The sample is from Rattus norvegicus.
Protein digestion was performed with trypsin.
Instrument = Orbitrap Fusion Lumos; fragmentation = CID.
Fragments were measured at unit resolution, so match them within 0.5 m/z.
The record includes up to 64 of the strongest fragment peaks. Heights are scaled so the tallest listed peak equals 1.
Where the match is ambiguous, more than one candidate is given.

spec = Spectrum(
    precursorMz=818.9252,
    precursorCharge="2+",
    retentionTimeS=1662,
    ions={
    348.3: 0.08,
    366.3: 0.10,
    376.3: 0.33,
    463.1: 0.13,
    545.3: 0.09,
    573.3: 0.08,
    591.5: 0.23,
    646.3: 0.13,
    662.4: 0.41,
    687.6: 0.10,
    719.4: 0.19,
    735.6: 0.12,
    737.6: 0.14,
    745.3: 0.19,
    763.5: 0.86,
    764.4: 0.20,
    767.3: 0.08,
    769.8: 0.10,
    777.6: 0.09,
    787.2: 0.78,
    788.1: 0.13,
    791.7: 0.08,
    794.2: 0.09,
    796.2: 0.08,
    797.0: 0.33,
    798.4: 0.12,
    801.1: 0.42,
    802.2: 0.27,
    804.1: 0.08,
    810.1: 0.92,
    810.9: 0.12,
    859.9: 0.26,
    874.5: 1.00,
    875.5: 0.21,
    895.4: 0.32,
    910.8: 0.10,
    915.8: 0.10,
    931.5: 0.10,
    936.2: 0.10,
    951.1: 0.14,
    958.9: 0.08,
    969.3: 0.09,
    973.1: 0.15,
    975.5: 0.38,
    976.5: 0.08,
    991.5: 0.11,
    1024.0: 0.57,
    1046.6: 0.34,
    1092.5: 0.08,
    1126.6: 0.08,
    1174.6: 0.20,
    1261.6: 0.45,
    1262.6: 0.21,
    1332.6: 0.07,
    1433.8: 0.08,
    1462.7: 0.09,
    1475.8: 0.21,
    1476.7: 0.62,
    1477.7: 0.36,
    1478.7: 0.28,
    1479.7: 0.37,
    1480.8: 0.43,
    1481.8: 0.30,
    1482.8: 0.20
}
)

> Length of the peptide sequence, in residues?
13 residues long.

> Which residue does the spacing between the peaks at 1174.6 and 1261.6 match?
Peak-to-peak difference 87.0; matches serine (S), residue mass 87.0.

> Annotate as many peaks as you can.
- 545.3: y_5
- 646.3: y_6 +T
- 777.6: y_7 +M
- 874.5: y_8 +P
- 975.5: y_9 +T
- 1046.6: y_10 +A
- 1174.6: y_11 +Q
- 1261.6: y_12 +S
- 376.3: b_1 +[TMTpro]-A
- 591.5: b_3 +SQ
- 662.4: b_4 +A
- 763.5: b_5 +T
- 991.5: b_7 +PM
- 1092.5: b_8 +T
- 1462.7: b_12
- 573.3: b_3-H2O
- 348.3: a_1
- 810.1: prec-H2O(2+)
- 764.4: b_5 M+1
- 875.5: y_8 M+1
- 976.5: y_9 M+1
- 1262.6: y_12 M+1

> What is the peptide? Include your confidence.
[TMTpro]-ASQATPMTQGQGR, high, 99%

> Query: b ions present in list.
b1, b3, b4, b5, b7, b8 and b12.

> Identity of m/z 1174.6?
m/z 1174.6 is due to y_11, that is, the last 11 residues (QATPMTQGQGR), charge 1+.

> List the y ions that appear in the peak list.
y5, y6, y7, y8, y9, y10, y11 and y12.

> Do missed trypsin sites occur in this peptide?
No.